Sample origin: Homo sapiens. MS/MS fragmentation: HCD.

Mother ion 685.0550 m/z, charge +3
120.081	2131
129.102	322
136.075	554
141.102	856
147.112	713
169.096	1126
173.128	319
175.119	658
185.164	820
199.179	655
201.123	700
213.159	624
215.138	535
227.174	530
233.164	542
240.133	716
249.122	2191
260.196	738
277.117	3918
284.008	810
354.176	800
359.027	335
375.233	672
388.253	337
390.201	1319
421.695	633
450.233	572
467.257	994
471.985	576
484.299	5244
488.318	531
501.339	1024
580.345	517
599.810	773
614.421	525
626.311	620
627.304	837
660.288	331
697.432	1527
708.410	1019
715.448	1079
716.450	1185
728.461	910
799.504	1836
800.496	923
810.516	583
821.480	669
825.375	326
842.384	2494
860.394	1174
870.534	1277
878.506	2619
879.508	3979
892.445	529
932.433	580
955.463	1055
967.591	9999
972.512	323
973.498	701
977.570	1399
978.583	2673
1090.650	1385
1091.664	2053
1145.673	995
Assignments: 147.11 (y1+ +K), 260.20 (y2+ +I), 388.25 (y3+ +Q), 501.34 (y4+ +L), 614.42 (y5+ +L), 728.46 (y6+ +N), 799.50 (y7+ +A), 870.53 (y8+ +A), 967.59 (y9+ +P), 484.30 (y9++), 201.12 (b2+ +IS), 860.39 (b8+), 129.10 (y1-H2O+), 626.31 (b6-H2O+), 627.30 (b6-NH3+), 842.38 (b8-H2O+), 955.46 (b9-H2O+), 173.13 (a2+), 240.13 (int(PAA)), 354.18 (int(PAAN)), 467.26 (int(PAANL)), 580.35 (int(PAANLL))
Peptide: ISQDTVESLLPAANLLQIK (0.99)
Modifications: none | Calculated monoisotopic mass: 2052.1467 Da | Error: -1.7 ppm | Backbone bonds with an ion: 11 of 18 | Protein: Kelch-like protein 28 (KLHL28, Q9NXS3) | Taxon: Homo sapiens | Observed mass: 2052.143 Da